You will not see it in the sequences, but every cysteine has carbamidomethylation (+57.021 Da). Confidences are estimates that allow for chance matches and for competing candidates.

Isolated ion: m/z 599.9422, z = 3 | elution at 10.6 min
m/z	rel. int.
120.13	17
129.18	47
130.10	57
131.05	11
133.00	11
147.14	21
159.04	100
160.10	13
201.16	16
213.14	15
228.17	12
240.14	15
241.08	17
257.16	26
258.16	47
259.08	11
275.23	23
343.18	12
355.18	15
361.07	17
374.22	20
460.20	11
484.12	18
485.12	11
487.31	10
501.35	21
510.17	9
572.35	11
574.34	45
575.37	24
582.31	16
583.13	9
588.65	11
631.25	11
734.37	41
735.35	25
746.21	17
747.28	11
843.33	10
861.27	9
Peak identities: {"120.13": "imm(F)", "129.18": "y1-H2O", "130.10": "y1-NH3 or b2++", "147.14": "y1", "159.04": "imm(W)", "241.08": "b2-H2O", "257.16": "y2-H2O", "258.16": "y2-NH3", "275.23": "y2", "374.22": "y3", "484.12": "b4-H2O", "487.31": "y4", "574.34": "y5", "631.25": "b5-H2O", "734.37": "y6", "735.35": "y6 isotope", "746.21": "b6-H2O"}
Likeliest peptide: EEKDFDNWCSLVQK - 99%
Modified residues: only the fixed ones | Theoretical neutral mass: 1796.8039 Da | Mass error: +0.5 ppm | Cleavages seen: 6 of 13

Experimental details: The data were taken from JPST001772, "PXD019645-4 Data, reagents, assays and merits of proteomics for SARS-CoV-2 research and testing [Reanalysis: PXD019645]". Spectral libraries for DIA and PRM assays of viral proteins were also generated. The enzyme used for digestion was trypsin. The measurements were made on Orbitrap Fusion Lumos. The fragment scans are low resolution (about ±0.5 m/z).